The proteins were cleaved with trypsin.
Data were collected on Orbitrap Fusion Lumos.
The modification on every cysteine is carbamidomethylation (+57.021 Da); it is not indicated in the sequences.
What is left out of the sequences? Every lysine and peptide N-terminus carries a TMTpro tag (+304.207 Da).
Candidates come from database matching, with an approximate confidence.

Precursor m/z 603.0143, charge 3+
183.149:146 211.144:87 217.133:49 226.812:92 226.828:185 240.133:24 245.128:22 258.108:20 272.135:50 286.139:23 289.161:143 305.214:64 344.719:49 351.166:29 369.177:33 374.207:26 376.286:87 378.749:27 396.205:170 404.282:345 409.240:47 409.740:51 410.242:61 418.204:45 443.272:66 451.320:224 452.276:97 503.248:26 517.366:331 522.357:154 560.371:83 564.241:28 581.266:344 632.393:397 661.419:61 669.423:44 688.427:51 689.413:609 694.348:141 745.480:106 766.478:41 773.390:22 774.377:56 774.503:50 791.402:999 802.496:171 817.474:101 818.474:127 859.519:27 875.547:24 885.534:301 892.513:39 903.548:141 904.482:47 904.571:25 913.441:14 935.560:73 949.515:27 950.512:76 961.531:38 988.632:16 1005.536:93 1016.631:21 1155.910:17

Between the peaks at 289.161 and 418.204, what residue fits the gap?
A difference of 129.043 is observed; it matches glutamate (E), residue mass 129.043.

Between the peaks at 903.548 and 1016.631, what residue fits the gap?
Here the gap is 113.083, a match for leucine or isoleucine (L/I) with its residue mass of 113.084.

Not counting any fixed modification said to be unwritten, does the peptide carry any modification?
Yes, the peptide has deamidation on N3.

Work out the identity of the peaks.
791.402	y6
689.413	b4
632.393	b3
404.282	b1
581.266	y4
517.366	b2
885.534	b6-18
802.496	b5
396.205	y6^2
183.149	int. LP-28
289.161	y2
903.548	b6
694.348	y5
1005.536	y8
376.286	a1
211.144	int. LP
305.214	intact tag
661.419	a4
774.377	y6-17
774.503	a5
272.135	y2-17
904.482	y7
418.204	y3
564.241	y4-17
374.207	int. PIY
503.248	int. PIYE
875.547	a6
286.139	int. LN[+0.9840]G
773.390	y6-18
1016.631	b7
988.632	a7

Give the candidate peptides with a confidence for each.
VLN[+0.9840]GITLPIYENR, 99%

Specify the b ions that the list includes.
b1, b2, b3, b4, b5, b6 and b7.